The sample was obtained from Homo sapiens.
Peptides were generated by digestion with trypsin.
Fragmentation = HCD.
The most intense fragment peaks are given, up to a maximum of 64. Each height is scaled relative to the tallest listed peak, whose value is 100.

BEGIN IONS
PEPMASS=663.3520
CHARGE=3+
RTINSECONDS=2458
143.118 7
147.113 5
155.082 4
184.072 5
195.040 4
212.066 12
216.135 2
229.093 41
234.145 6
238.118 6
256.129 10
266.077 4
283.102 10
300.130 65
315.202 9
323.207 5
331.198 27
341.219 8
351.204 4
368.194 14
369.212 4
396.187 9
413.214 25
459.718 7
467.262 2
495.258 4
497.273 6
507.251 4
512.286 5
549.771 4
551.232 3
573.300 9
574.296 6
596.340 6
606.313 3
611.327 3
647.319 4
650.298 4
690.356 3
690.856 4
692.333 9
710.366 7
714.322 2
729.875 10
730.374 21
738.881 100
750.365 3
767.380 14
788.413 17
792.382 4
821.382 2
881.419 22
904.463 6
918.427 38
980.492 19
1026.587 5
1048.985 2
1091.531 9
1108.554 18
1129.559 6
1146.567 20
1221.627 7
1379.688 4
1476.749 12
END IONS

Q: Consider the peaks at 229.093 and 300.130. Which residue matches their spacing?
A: The distance between the peaks is 71.037, which fits the residue mass of alanine (A), 71.037.

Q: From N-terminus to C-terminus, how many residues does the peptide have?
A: The peptide has 20 residues.

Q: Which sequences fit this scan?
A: NNALVPGTIQVNGHGGQPSK
Confidence: near certain

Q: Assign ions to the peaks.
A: 147.113 [y1], 155.082 [internal-PG], 212.066 [b2-NH3], 216.135 [y2-H2O], 229.093 [b2], 234.145 [y2], 238.118 [internal-PGT-H2O], 256.129 [internal-PGT], 283.102 [b3-NH3], 300.130 [b3], 331.198 [y3], 341.219 [internal-IQV], 369.212 [internal-PGTI], 396.187 [b4-NH3], 413.214 [b4], 495.258 [b5-NH3], 497.273 [internal-PGTIQ], 512.286 [b5], 573.300 [y6], 596.340 [internal-PGTIQV], 611.327 [y12 2+], 690.356 [y14 2+], 710.366 [y7], 729.875 [y15-H2O 2+], 730.374 [y15-NH3 2+], 738.881 [y15 2+], 750.365 [b8-NH3], 767.380 [y8], 788.413 [y16 2+], 881.419 [y9], 980.492 [y10], 1091.531 [y11-NH3], 1108.554 [y11], 1221.627 [y12], 1379.688 [y14], 1476.749 [y15]

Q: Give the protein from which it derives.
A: PH-interacting protein (PHIP, Q8WWQ0), residues 1614 to 1633.

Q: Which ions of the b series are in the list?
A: b2, b3, b4 and b5.

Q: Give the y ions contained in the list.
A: y1, y2, y3, y6, y7, y8, y9, y10, y11, y12, y14, y15 and y16.

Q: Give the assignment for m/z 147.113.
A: The peak at m/z 147.113 comes from y1, that is, the last residue (K), charge 1+.